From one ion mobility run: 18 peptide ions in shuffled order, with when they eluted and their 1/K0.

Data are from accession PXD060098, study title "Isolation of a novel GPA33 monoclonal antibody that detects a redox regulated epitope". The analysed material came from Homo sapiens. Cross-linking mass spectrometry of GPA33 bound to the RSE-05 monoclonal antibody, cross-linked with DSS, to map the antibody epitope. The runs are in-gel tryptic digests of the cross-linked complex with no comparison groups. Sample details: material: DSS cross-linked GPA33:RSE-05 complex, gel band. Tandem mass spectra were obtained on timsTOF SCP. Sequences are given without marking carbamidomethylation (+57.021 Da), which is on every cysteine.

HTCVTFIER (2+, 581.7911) RT 33.6 min; 1/K0 = 0.910
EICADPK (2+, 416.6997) RT 16.4 min; 1/K0 = 0.773
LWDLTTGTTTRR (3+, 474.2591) RT 39.8 min; 1/K0 = 0.816
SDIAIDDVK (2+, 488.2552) RT 32.0 min; 1/K0 = 0.837
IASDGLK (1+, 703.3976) RT 17.7 min; 1/K0 = 1.251
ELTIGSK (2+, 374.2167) RT 24.0 min; 1/K0 = 0.731
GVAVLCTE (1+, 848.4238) RT 36.4 min; 1/K0 = 1.328
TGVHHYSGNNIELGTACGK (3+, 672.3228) RT 27.6 min; 1/K0 = 0.860
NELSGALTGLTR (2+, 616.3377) RT 47.1 min; 1/K0 = 0.906
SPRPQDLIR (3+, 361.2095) RT 30.4 min; 1/K0 = 0.745
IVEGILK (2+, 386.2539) RT 35.4 min; 1/K0 = 0.763
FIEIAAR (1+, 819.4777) RT 36.7 min; 1/K0 = 1.357
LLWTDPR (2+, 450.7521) RT 42.2 min; 1/K0 = 0.830
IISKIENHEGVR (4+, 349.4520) RT 22.5 min; 1/K0 = 0.717
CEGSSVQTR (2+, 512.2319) RT 11.0 min; 1/K0 = 0.829
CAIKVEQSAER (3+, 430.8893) RT 20.7 min; 1/K0 = 0.787
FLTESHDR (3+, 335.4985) RT 18.2 min; 1/K0 = 0.712
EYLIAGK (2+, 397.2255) RT 29.6 min; 1/K0 = 0.745